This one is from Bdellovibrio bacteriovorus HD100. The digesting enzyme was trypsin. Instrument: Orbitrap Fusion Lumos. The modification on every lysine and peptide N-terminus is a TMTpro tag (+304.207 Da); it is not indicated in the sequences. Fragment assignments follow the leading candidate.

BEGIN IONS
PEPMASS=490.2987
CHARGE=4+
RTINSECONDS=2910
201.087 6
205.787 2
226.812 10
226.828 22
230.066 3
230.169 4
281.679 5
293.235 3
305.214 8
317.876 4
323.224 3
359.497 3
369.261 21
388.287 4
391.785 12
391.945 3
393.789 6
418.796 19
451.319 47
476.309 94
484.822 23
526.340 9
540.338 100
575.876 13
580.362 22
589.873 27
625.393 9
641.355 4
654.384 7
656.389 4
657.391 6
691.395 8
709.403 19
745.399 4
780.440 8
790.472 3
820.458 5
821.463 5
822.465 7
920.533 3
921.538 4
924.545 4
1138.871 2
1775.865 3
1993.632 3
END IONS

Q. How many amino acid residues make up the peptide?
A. Its length is 9 residues.

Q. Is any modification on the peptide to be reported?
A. Nope.

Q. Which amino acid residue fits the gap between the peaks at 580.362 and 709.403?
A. The peaks are 129.041 apart, matching glutamate (E) with residue mass 129.043.

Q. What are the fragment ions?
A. b4 2+ at 540.338; b3 2+ at 476.309; y1 at 451.319; b5 2+ at 589.873; y2 at 580.362; b1 2+ at 369.261; y3 at 709.403; b2 2+ at 418.796; b6 2+ at 625.393; whole tag at 305.214; y4 at 780.440; y3-H2O at 691.395; int AE at 201.087; y2-H2O 2+ at 281.679

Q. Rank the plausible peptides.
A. KVDQVAEEK (confidence 99%)

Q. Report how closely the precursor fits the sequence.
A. The theoretical value, m/z 490.2989, yields a relative error of -0.5 ppm.

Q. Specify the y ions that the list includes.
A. y1, y2, y3 and y4.

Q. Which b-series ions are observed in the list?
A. b1, b2, b3, b4, b5 and b6.